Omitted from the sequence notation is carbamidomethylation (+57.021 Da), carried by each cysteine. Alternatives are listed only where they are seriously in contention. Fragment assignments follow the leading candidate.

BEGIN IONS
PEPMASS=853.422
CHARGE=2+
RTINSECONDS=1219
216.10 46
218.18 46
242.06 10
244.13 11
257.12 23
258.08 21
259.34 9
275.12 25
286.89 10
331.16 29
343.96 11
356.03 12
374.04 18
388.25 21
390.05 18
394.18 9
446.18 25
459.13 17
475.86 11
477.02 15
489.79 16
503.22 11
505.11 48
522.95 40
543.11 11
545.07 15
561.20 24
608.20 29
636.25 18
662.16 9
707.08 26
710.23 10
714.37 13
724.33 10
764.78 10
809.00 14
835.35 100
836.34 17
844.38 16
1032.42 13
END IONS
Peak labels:
- 275.12: y2 +QK
- 388.25: y3 +I
- 503.22: y4 +D
- 216.10: b2 +NT
- 286.89: b3 +A
- 374.04: b4 +S
- 257.12: y2-H2O
- 356.03: b4-H2O
- 459.13: a5
- 844.38: precursor-H2O(2+)
Putative peptide: NTASLSTERQDDIQK (confident, 99%)
PTMs: none
Formula: C68H116N22O29
Explained intensity: 24%
Precursor neutral mass: 1704.829 Da
Order taken from the database: N1-T2, L5-D11, Q14-K15

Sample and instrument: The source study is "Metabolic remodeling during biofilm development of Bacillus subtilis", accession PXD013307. The sample comes from Bacillus subtilis subsp. subtilis NCIB 3610 = ATCC 6051 = DSM 10. Experimental condition: strain: NCIB 3610; material: pellicle biofilm cells; time: 28 h. The protein sample was treated with trypsin for digestion. Peptide fragmentation: HCD. The fragment scans are low resolution (about ±0.5 m/z).